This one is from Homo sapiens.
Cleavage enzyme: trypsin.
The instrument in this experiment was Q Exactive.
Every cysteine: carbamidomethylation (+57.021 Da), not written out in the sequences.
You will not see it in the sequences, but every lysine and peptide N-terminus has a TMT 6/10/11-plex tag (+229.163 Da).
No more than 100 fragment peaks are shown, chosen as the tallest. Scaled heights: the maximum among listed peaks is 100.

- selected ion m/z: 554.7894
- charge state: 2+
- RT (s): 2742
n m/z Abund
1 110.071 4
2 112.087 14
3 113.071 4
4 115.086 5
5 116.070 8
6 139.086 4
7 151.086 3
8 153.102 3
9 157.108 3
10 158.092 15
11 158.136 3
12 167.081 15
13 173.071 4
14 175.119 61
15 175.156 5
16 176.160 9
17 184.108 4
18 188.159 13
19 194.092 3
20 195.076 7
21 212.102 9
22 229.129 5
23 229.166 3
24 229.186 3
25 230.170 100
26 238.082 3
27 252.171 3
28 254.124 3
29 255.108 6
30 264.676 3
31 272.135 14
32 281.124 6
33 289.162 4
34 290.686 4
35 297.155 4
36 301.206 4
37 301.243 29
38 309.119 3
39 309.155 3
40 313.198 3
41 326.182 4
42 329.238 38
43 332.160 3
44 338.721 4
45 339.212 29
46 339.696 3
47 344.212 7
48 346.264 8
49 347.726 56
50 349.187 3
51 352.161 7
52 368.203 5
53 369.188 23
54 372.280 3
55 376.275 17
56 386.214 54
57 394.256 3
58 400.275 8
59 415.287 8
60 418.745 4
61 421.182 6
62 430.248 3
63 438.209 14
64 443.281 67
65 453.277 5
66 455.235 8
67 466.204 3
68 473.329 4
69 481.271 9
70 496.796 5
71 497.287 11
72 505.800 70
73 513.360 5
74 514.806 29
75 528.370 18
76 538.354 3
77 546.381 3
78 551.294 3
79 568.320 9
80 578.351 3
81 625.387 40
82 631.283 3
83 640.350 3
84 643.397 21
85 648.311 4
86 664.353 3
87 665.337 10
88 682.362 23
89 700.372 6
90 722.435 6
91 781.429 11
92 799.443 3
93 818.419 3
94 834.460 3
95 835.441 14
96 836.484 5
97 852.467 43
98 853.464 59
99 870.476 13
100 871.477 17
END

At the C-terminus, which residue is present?
Arginine, symbol R.

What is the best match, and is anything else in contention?
VNLS[+79.9663]PNR
Certainty: very strong

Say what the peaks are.
R-NH3 immonium at 112.087 | y1-H2O at 157.108 | y1-NH3 at 158.092 | y1 at 175.119 | whole tag at 230.170 | y2-NH3 at 272.135 | y2 at 289.162 | a1 at 301.243 | b1 at 329.238 | y3-H2O at 368.203 | y3-NH3 at 369.188 | y3 at 386.214 | a2 at 415.287 | b2 at 443.281 | y4-H3PO4 at 455.235 | precursor-H3PO4^2+ at 505.800 | a3 at 528.370 | b3-H2O at 538.354 | y5-H3PO4 at 568.320 | b4-H3PO4 at 625.387 | y6-H3PO4 at 682.362 | b5-H3PO4 at 722.435 | b6-H3PO4 at 836.484

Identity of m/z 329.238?
What appears at m/z 329.238 is b1, namely the first residue (V), charge 1+.

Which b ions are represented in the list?
b1 and b2.

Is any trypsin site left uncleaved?
It has none.